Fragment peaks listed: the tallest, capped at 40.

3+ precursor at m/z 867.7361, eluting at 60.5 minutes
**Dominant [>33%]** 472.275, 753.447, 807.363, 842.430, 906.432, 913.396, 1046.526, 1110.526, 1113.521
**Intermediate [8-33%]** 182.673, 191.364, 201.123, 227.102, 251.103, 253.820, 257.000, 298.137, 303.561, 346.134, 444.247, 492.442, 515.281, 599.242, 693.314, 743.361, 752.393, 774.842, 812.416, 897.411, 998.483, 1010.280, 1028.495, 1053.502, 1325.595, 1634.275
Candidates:
* TVDKAPEAWDYSQGFVNEEM(+15.99)IR (confident)
Modifications: oxidation on M20
Formula: C114H169N29O39S
Monoisotopic mass: 2600.1853 Da
Bond coverage: 12 of 21
Specificity: one end was not made by the enzyme
Residues whose order the peaks leave open: T1-V2, D3-K4, P6-A8, S12-Q13, E18-R22
Annotated peaks:
  807.363 y6
  1110.526 y9
  906.432 y7
  1046.526 y9-CH4SO
  842.430 y7-CH4SO
  1113.521 b10
  515.281 b5
  1053.502 y8
  693.314 y5
  743.361 y6-CH4SO
  998.483 b9
  444.247 b4
  201.123 b2
  227.102 internal-PE
  1325.595 y11
  599.242 internal-PEAWD
  298.137 b3-H2O
  774.842 b14(2+)
  251.103 internal-YS
  812.416 b8

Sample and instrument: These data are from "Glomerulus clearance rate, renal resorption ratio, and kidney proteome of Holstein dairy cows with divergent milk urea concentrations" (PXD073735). Sample origin: Bos taurus. Experimental condition: strain: German Holstein; material: kidney cortex and medulla; medium: total mixed ration, 15% crude protein. Digestion enzyme: trypsin. Source instrument: Q Exactive HF.